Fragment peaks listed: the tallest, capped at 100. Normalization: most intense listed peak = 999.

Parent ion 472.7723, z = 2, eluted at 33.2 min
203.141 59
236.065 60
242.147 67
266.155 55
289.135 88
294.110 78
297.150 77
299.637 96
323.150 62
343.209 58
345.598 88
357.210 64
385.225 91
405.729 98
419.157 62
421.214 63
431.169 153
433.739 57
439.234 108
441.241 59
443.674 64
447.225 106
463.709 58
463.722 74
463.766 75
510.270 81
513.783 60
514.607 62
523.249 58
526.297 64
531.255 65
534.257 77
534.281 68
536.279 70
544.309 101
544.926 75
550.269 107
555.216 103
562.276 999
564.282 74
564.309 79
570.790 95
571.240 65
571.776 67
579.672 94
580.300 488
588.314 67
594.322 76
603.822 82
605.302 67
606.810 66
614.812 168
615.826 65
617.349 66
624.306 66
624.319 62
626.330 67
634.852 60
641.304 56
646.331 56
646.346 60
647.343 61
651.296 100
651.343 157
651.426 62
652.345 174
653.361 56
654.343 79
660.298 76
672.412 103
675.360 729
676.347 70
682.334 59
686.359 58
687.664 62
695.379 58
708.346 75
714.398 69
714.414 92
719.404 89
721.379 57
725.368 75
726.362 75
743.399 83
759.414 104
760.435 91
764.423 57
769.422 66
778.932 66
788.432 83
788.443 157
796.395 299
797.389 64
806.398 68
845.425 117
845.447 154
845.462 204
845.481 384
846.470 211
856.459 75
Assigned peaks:
562.28 → y4
675.36 → y5
846.47 → y7 isotope
845.46 → y7
788.44 → y6
463.77 → prec-H2O++
Interpretation: VGIIIC[Carbamidomethyl]NR
How sure: almost certain
Also possible: none found
PTMs: carbamidomethylation on C6; Chemical formula: C40H73N13O11S; Calculated mass: 943.5273 Da; Intensity explained: 22%; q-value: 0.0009; Source protein: CGGC domain-containing protein (NEF87_004706, A0ABY6I0S5); Taxon: Candidatus Lokiarchaeum; Measured neutral mass: 943.530 Da; Stretches of unproven order: I5-R8

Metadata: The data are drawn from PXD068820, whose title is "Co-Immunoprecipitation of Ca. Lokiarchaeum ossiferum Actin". Organism(s): Candidatus Lokiarchaeum ossiferum. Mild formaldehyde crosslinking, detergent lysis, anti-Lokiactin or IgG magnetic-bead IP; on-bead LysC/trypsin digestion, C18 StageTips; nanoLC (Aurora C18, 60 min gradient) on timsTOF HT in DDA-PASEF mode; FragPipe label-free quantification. Conditions of this sample: material: formaldehyde-crosslinked cell lysate; treatment: IgG beads (control); extract: immunoprecipitation, on-bead digest. Digest: trypsin. MS/MS acquired on timsTOF HT.